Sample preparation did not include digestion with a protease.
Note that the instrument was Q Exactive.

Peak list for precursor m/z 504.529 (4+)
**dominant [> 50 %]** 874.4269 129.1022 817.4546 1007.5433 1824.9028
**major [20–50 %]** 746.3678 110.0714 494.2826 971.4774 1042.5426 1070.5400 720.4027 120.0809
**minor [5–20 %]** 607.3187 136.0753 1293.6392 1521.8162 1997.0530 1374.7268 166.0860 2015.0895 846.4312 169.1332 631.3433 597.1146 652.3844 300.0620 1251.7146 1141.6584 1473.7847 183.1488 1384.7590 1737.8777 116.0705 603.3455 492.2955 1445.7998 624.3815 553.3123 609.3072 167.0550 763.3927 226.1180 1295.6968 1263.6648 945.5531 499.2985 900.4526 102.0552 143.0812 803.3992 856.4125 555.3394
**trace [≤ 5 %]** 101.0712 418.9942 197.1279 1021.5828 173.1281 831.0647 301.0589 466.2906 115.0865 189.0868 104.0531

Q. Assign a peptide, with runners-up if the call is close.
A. SRIHHDQPVKPLDRAVF
Match confidence: very high

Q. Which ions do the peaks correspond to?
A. 874.4269 b(7), 817.4546 y(7), 746.3678 b(6), 110.0714 immonium H, 494.2826 b(4), 971.4774 b(8), 1070.5400 b(9), 720.4027 y(6), 120.0809 immonium F, 607.3187 y(5), 1521.8162 y(13), 166.0860 y(1), 2015.0895 precursor, 846.4312 a(7), 169.1332 internal-PV-CO, 631.3433 b(5), 1251.7146 y(11)-H2O, 1384.7590 y(12), 603.3455 a(5), 492.2955 y(4), 553.3123 internal-PLDRA, 226.1180 internal-QP, 1295.6968 b(11), 945.5531 y(8), 856.4125 b(7)-H2O, 101.0712 immonium Q, 197.1279 internal-PV, 466.2906 a(4)

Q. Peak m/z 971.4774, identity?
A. The ion at m/z 971.4774 is b(8), corresponding to the first 8 residues (SRIHHDQP), charge 1+.

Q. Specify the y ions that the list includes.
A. y1, y4, y5, y6, y7, y8, y12 and y13.

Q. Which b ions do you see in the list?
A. b4, b5, b6, b7, b8, b9 and b11.